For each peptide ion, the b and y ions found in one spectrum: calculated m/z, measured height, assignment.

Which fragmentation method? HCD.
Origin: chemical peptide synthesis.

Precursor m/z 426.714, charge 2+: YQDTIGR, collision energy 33
175.119 15 y1
232.140 16 y2
292.129 8 b2
345.224 11 y3
407.156 1 b3
446.272 44 y4
561.299 100 y5
689.358 32 y6

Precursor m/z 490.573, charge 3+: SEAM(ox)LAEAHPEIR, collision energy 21
175.119 5 y1
217.082 50 b2
257.653 2 y4²⁺
288.119 10 b3
288.203 5 y2
326.182 1 y5²⁺
361.701 7 y6²⁺
426.222 7 y7²⁺
435.154 6 b4
461.741 26 y8²⁺
478.711 3 b9²⁺
514.298 11 y4
518.283 31 y9²⁺
548.238 2 b5
591.800 26 y10²⁺
627.319 100 y11²⁺
651.357 2 y5
691.840 3 y12²⁺
722.394 1 y6
851.437 1 y7
922.474 1 y8

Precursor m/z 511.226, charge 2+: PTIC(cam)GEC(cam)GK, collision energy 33
147.113 12 y1
199.108 60 b2
204.134 9 y2
312.192 5 b3
355.633 3 y6²⁺
364.165 33 y3
412.175 3 y7²⁺
472.222 4 b4
493.208 5 y4
550.229 42 y5
658.286 2 b6
710.260 100 y6
823.344 92 y7
924.391 76 y8

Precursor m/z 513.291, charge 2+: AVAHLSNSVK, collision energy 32
147.113 37 y1
171.113 40 b2
242.150 6 b3
246.181 10 y2
333.213 5 y3
379.209 21 b4
390.704 4 b8²⁺
392.719 86 y7²⁺
428.238 100 y8²⁺
447.256 4 y4
477.772 21 y9²⁺
492.293 14 b5
534.288 38 y5
579.325 3 b6
647.372 71 y6
693.368 9 b7
780.400 26 b8
784.431 39 y7
855.468 58 y8
879.468 7 b9
954.537 3 y9

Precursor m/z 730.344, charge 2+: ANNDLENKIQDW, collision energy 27
186.087 32 b2
205.097 48 y1
300.130 9 b3
320.124 100 y2
415.157 33 b4
448.183 25 y3
450.215 3 b8²⁺
506.757 2 b9²⁺
528.241 11 b5
561.267 5 y4
570.786 4 b10²⁺
628.299 14 b11²⁺
637.804 3 y10²⁺
657.284 9 b6
689.362 13 y5
771.327 5 b7
803.405 26 y6
899.422 12 b8
932.447 34 y7
1012.506 38 b9
1045.531 19 y8
1140.564 36 b10
1160.558 12 y9
1255.591 17 b11
1274.601 11 y10

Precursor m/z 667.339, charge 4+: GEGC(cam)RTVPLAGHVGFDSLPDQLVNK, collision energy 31
147.113 7 y1
187.071 3 b2
244.093 3 b3
261.156 19 y2
360.224 11 y3
380.674 3 b7²⁺
407.227 100 y7²⁺
429.200 4 b8²⁺
473.308 8 y4
521.261 1 b10²⁺
560.225 3 b5
601.367 14 y5
618.301 28 b12²⁺
661.272 4 b6
667.835 30 b13²⁺
696.346 13 b14²⁺
716.394 19 y6
760.341 26 b7
769.880 9 b15²⁺
813.446 96 y7
827.394 33 b16²⁺
870.910 52 b17²⁺
927.452 10 b18²⁺
954.005 3 y18²⁺
970.477 4 b9
1013.563 2 y9
1041.515 5 b10
1097.521 1 b21²⁺
1098.536 10 b11
1235.595 5 b12
1332.679 1 y12
1334.663 1 b13

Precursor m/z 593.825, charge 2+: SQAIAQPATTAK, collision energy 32
216.098 100 b2
218.150 3 y2
287.135 93 b3
319.198 7 y3
400.219 9 b4
420.245 9 y4
471.256 4 b5
491.282 2 y5
588.335 72 y6
599.315 1 b6
716.394 10 y7
787.431 56 y8
900.515 24 y9
971.552 39 y10

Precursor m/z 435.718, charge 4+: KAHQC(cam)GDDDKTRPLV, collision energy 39
118.086 32 y1
169.103 10 b3²⁺
200.139 5 b2
209.101 41 b5³⁺
231.170 7 y2
233.132 5 b4²⁺
313.147 2 b5²⁺
328.223 14 y3
337.198 13 b3
341.658 2 b6²⁺
357.237 9 y6²⁺
399.172 7 b7²⁺
414.751 10 y7²⁺
456.685 4 b8²⁺
465.257 4 b4
472.264 4 y8²⁺
484.324 23 y4
558.288 7 y10²⁺
585.372 100 y5
638.304 5 y11²⁺
713.467 11 y6
828.494 6 y7
943.521 3 y8
1115.569 3 y10